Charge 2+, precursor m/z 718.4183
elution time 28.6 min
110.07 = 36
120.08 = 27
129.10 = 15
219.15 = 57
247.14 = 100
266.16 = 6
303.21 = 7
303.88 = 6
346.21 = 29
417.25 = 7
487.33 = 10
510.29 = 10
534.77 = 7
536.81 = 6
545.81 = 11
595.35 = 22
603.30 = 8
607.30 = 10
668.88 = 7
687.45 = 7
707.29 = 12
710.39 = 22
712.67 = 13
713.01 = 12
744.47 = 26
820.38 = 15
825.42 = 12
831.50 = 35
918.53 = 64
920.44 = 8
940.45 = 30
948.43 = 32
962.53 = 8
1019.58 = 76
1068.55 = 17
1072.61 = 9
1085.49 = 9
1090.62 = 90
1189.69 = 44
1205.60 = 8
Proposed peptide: VFVATSSGSIAIRK [near certain, 99%]
Molecular formula: C64H110N18O19
Calculated monoisotopic mass: 1434.8195 Da
Explained intensity: 71%
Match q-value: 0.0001
Protein match: SH3 domain-binding glutamic acid-rich protein (SH3BGR, P55822)
Position in protein: 68-81
Taxon: Homo sapiens
Neutral mass: 1434.822 Da
Ion assignments:
303.21,y2
487.33,y4
687.45,y6
744.47,y7
831.50,y8
918.53,y9
1019.58,y10
510.29,y10^2
1090.62,y11
545.81,y11^2
1189.69,y12
595.35,y12^2
668.88,y13^2
247.14,b2
346.21,b3
417.25,b4
129.10,y1-H2O
1072.61,y11-H2O
536.81,y11-H2O^2
219.15,a2
120.08,Imm-F

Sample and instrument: The sample originates from Homo sapiens. Cleavage enzyme: trypsin. Spectra from Q Exactive, fragmentation method HCD.